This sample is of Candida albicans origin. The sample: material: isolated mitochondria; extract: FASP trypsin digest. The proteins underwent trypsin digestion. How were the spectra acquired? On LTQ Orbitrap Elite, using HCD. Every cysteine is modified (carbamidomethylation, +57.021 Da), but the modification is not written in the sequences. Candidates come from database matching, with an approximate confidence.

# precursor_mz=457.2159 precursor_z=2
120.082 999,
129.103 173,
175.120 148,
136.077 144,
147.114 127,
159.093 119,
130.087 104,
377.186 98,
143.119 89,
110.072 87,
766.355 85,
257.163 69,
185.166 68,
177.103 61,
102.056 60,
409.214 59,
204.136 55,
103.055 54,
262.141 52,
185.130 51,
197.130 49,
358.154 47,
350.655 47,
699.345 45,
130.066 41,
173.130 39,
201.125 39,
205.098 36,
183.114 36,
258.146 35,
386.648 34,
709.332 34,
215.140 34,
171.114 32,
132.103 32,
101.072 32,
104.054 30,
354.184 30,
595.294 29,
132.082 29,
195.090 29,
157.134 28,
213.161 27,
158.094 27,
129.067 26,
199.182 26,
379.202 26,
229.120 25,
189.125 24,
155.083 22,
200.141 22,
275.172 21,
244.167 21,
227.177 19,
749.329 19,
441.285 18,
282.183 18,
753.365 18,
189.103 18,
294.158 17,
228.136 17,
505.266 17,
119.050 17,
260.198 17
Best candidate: FGNWFDK (prob. 99%)
PTMs: none | Monoisotopic mass: 912.4130 Da | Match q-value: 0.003 | Measured neutral mass: 912.417 Da
Peaks accounted for: 120.082 (Imm-F), 129.103 (y1-H2O), 130.087 (y1-NH3), 147.114 (y1), 159.093 (Imm-W), 177.103 (a2), 205.098 (b2), 262.141 (y2), 358.154 (int GNW), 409.214 (y3), 595.294 (y4), 709.332 (y5), 749.329 (y6-NH3), 766.355 (y6)